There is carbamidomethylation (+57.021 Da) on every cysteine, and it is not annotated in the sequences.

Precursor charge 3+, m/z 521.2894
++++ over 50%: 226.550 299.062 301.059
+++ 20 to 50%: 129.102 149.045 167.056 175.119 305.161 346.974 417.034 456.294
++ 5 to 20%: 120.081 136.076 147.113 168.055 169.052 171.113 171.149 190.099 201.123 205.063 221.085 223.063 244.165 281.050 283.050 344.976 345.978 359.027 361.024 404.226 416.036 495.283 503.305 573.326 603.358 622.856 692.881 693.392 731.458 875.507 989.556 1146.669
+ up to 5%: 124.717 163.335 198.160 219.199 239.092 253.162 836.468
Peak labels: 120.081 -> imm(F), 171.113 -> b2, 175.119 -> y1, 456.294 -> y4, 495.283 -> y9^2+, 573.326 -> y11^2+, 603.358 -> y5, 622.856 -> y12^2+, 731.458 -> y6, 875.507 -> y8, 989.556 -> y9
Rank 1: LGM[Oxidation]VGVNGSKFPAIR (prob. 99%)
Modified residues: oxidation on M3; Elemental formula: C69H116N20O19S; Calculated mass: 1560.8446 Da; Matched intensity: 19%; Precursor neutral mass: 1560.846 Da; Stretches of unproven order: L1-G2, G5-V6, G8-S9, P12-I14

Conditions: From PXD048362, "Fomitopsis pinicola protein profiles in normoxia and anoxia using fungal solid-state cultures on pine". The sample under study is from Fomitopsis pinicola. Cleaved with trypsin. The mass spectrometer used for acquisition was Orbitrap Exploris 480.